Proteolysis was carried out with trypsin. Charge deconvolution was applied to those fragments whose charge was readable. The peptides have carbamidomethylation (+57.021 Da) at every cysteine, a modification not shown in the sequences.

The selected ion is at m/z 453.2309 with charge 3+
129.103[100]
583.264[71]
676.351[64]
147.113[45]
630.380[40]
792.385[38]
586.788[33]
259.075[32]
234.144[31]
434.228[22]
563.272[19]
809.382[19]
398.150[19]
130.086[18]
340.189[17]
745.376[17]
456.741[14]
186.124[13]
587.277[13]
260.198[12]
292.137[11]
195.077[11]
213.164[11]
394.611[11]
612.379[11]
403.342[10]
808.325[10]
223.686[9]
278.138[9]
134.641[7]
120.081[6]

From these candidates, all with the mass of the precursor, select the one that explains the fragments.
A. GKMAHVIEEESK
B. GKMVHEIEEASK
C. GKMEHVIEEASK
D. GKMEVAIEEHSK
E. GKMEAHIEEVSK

Choice C (GKMEHVIEEASK).

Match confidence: 0.99
Peak annotations: y1 (147.113), y2 (234.144), y4 (434.228), y5 (563.272), y6 (676.351), y8²⁺ (456.741), y10²⁺ (586.788), b2 (186.124), b5 (583.264), b5²⁺ (292.137), y1-H2O (129.103), y1-NH3 (130.086), internal-MEH (398.150)